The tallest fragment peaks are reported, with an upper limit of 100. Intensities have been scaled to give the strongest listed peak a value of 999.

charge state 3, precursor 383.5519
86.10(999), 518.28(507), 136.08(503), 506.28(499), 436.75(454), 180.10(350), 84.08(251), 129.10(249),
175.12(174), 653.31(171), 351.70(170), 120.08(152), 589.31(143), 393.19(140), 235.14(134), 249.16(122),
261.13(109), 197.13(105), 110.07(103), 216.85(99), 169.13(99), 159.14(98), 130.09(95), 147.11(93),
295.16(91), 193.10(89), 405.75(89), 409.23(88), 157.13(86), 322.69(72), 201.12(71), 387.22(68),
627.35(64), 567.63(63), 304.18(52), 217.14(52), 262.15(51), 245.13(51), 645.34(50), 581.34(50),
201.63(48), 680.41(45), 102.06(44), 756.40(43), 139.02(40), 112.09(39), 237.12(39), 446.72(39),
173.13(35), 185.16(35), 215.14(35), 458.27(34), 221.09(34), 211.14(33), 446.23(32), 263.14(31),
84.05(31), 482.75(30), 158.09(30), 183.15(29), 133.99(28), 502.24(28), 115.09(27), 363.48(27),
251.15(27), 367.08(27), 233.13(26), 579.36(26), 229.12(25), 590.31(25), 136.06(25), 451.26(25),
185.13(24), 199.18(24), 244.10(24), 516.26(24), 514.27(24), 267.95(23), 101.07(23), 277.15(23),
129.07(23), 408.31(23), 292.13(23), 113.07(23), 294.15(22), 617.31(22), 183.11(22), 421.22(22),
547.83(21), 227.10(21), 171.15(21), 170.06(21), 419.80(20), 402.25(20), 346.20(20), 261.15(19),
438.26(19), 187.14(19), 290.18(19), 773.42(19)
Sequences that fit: {"IYVEIERAR": "99%"}
Modified residues: none
Chemical formula: C51H85N15O15
Mass error: -0.9 ppm
Share of listed intensity explained: 38%
Bond coverage: 6 of 8
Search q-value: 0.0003
Source protein: 26S proteasome non-ATPase regulatory subunit 12 (Psmd12, Q9D8W5)
Position in protein: 136-144
Precursor neutral mass: 1147.634 Da
Explained peaks: [(84.05, "Imm-E-H2O"), (86.10, "Imm-L/I"), (102.06, "Imm-E"), (112.09, "Imm-R-NH3"), (136.08, "Imm-Y"), (158.09, "y1-NH3"), (175.12, "y1"), (201.63, "y3²⁺"), (249.16, "a2"), (277.15, "b2"), (322.69, "y5²⁺"), (387.22, "y6²⁺"), (402.25, "y3"), (436.75, "y7²⁺"), (514.27, "y4-NH3"), (518.28, "y8²⁺"), (627.35, "y5-NH3"), (756.40, "y6-NH3"), (773.42, "y6")]

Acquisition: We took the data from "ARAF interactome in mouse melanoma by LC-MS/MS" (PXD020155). The origin of the sample is Mus musculus. Digest: trypsin. Fragmentation: HCD; instrument: Q Exactive HF-X.